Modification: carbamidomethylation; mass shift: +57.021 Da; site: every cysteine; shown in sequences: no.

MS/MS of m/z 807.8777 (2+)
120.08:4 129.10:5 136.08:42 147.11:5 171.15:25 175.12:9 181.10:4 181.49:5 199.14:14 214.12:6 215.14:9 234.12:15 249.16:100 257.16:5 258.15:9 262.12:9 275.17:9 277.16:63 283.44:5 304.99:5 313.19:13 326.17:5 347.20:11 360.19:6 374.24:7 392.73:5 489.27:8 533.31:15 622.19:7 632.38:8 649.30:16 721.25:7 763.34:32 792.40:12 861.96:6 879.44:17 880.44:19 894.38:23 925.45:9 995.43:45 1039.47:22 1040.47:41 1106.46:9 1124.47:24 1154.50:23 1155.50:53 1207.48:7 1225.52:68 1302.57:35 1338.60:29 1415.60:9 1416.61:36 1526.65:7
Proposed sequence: LYITETMNCDVQK (0.99)
PTMs: only the fixed ones
Elemental formula: C68H111N17O24S2
Error: -1.3 ppm
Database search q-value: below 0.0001
Protein: Myosin light chain 2, putative (TGME49_297470, S8FBF7)
Location: 145-157
Species: Toxoplasma gondii
Observed mass: 1613.741 Da
Order taken from the database: L1-Y2
Peak identities: y1 147.11, y2 275.17, y3 374.24, y4 489.27, y5 649.30, y6 763.34, y7 894.38, y8 995.43, y9 1124.47, y10 1225.52, y11 1338.60, b2 277.16, y1-H2O 129.10, y2-H2O 257.16, y2-NH3 258.15, y9-H2O 1106.46, a2 249.16, int IT 215.14, imm Y 136.08

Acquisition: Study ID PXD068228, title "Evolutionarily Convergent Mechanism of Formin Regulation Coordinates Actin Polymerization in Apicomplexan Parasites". The sample was taken from Toxoplasma gondii ME49. Recorded for this sample: strain: ME49; extract: in-gel tryptic digest. Peptides were produced with trypsin as the protease. The measurements were made on Orbitrap Eclipse.